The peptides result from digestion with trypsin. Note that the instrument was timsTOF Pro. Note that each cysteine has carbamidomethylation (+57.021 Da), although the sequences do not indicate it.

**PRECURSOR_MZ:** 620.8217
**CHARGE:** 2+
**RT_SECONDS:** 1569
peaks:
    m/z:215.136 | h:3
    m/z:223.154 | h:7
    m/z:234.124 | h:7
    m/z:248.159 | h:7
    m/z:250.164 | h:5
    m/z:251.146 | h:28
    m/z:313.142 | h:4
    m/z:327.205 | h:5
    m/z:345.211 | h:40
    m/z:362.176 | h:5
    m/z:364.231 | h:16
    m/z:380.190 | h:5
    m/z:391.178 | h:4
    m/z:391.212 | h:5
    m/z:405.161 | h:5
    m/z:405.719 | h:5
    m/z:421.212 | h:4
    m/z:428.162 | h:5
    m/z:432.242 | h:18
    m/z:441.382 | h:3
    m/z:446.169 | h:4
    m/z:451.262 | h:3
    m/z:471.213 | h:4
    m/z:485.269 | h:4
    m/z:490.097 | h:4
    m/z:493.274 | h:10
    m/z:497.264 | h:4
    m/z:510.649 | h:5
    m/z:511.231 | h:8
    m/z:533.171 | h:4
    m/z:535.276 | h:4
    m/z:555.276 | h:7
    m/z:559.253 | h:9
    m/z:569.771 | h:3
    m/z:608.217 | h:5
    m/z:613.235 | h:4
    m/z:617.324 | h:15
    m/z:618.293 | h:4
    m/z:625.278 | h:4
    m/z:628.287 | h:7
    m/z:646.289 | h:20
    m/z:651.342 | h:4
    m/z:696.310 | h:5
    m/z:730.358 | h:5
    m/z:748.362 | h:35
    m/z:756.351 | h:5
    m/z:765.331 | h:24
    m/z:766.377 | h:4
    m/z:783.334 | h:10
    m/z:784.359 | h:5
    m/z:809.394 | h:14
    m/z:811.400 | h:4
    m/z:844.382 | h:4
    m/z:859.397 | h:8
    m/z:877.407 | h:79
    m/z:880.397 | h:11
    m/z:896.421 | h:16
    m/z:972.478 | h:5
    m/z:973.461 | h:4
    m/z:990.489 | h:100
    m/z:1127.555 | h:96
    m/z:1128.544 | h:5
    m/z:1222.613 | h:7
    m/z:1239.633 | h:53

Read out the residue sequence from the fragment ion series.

The neutral mass calculated from the precursor m/z 620.8217 and charge 2+ is 1239.629 Da.

With water plus a proton (19.018) as the starting point, the y ladder from the C-terminus reads:
y2 248.159: +229.141 = a mass that would fit K + T
y3 345.211: +97.052 = P
y4 432.242: +87.031 = S
y6 617.324: +185.082 = a mass that would fit A + N, or G + Q
y7 748.362: +131.038 = M
y8 877.407: +129.045 = E
y9 990.489: +113.082 = L/I
y10 1127.555: +137.066 = H
Subtracting the last y ion from MH+: 113.08 = L/I

The b series is read from the N-terminus and starts from a proton (1.007):
b2 251.146: +250.139 = a mass that would fit H + L/I
b3 364.231: +113.085 = L/I
b4 493.274: +129.043 = E
b ion 809.394: +316.120 = a mass that would fit C(+57.02) + R
b ion 896.421: +87.027 = S
Going from the last b ion to the whole peptide (MH+ minus water): 326.20 = residues left unassigned

Together the steps give LHLEM[185.082 Da]SP[229.141 Da], with each open stretch written as its mass. Each L may be isoleucine.

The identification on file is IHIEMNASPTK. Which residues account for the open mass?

The gap of 185.082 is NA, calculated 185.080.
The gap of 229.141 is TK, calculated 229.143.
Its calculated mass is 1239.628 Da, and the precursor gives 1239.629.

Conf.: 99%
Peak identities:
a2 223.154
y2 248.159
b2 251.146
y3-18 327.205
y3 345.211
b3 364.231
internal HIE 380.190
y4 432.242
internal EMNA 446.169
y5-18 485.269
b4 493.274
internal HIEM 511.231
y10-18^2+ 555.276
y6 617.324
y7-18 730.358
y7 748.362
b7 809.394
y8-18 859.397
y8 877.407
b8 896.421
y9-18 972.478
y9-17 973.461
y9 990.489
y10 1127.555